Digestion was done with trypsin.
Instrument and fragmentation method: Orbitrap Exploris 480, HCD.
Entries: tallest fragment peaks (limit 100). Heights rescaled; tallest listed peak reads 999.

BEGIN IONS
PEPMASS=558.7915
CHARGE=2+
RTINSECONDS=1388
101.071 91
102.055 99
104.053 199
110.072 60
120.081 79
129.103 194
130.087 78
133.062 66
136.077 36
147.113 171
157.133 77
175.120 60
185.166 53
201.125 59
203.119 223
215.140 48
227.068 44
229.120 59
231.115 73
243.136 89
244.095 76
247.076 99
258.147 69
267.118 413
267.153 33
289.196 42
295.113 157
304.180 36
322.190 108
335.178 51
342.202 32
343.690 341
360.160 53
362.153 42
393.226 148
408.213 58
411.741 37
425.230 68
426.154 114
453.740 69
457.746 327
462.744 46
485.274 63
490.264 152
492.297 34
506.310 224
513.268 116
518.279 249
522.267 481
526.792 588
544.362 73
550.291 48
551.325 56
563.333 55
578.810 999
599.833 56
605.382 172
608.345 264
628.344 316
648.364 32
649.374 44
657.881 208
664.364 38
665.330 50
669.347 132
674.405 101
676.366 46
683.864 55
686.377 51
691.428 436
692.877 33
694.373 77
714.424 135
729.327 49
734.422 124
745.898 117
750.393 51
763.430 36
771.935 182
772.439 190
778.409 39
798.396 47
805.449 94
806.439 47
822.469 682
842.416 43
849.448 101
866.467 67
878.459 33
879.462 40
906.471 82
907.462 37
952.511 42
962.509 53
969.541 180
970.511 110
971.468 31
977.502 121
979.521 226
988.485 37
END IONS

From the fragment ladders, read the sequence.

With a charge of 2+, the precursor at m/z 558.7915 amounts to 1115.568 Da as a neutral molecule.

y series (read from the C-terminus; start 19.018, water plus a proton):
y1 147.113: +128.095 = K
y(n) 544.362: +397.249 = a stretch of undetermined residues
y(n) 691.428: +147.066 = F
y(n) 822.469: +131.041 = M
y(n) 969.541: +147.072 = F
Between the last y ion and the whole peptide (MH+): 147.03 = M(+15.99)

In the b series, reading runs from the N-terminus and begins at a proton (1.007):
b2 295.113: +294.106 = a gap consistent with F + M(+15.99), or M + Y
b3 426.154: +131.041 = M
b5 729.327: +303.173 = a gap consistent with F + R
b6 842.416: +113.089 = L/I
From the final b ion to the full peptide (MH+, water subtracted): 256.15 = a gap consistent with K + Q

The complement of y 544.362 lies 156.11 from b 729.327: R
The complement of y 147.113 lies 128.05 from b 842.416: Q

Match: M(+15.99)FMFRLQK, calculated mass 1115.562 Da. Note that the steps do not separate L from I.

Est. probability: 99%
Identified fragments:
- immonium Q, 101.07
- immonium M, 104.05
- immonium F, 120.08
- y1-H2O+, 129.10
- y1-NH3+, 130.09
- y1+, 147.11
- b2-CH4SO+, 231.12
- y2-NH3+, 258.15
- a2+, 267.12
- b2+, 295.11
- y6++, 411.74
- b3+, 426.15
- y7++, 485.27
- precursor-CH4SO++, 526.79
- y4+, 544.36
- b5-CH4SO+, 665.33
- y5-NH3+, 674.41
- y5+, 691.43
- b5+, 729.33
- b6-CH4SO+, 778.41
- y6-NH3+, 805.45
- y6+, 822.47
- b6+, 842.42
- b7-CH4SO+, 906.47
- y7-NH3+, 952.51
- y7+, 969.54
Likely interfering peptide: AIHALVEDQVLEVEPGRNSR/4 at m/z 558.80, with y1+ 175.12, b3+ 322.19, b4+ 393.23, b5+ 506.31, b6+ 605.38, y6+ 686.38, b7+ 734.42, b8+ 849.45